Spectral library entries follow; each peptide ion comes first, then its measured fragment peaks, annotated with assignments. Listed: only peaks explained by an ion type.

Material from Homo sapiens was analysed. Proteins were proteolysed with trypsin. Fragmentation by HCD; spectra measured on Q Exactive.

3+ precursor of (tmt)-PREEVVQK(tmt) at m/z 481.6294
230.170 1.00 intact tag
242.165 0.13 b2^2+
244.158 0.06 y2-NH3^2+
306.688 0.07 b3^2+
371.208 0.97 b4^2+
376.275 0.85 y1
420.742 0.19 b5^2+
466.297 0.12 b2-NH3
470.277 0.17 b6^2+
487.307 0.31 y2-NH3
504.334 0.77 y2
534.306 0.13 b7^2+
595.342 0.29 b3-NH3
603.402 0.45 y3
702.471 0.13 y4
713.415 0.06 a4
724.382 0.64 b4-NH3
741.410 0.35 b4
823.450 0.25 b5-NH3
840.479 0.24 b5
911.549 0.20 a6
922.518 0.06 b6-NH3
939.546 0.12 b6
Certainty: firm, 99%

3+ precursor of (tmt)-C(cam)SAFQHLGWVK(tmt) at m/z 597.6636
120.081 0.45 imm(F)
159.092 0.22 imm(W)
223.155 0.09 int. HL-CO
230.170 0.95 intact tag
251.150 0.12 int. HL
276.134 0.04 int. FQ
331.217 0.04 y3^2+
376.275 0.94 y1
390.201 0.10 b1
475.344 0.39 y2
477.233 0.14 b2
480.731 0.19 b6^2+
520.275 0.10 a3
548.270 0.56 b3
661.424 0.10 y3
667.343 0.15 a4
695.338 0.60 b4
718.444 0.69 y4
795.401 0.22 a5
823.397 1.00 b5
831.528 0.21 y5
Certainty: firm, 99%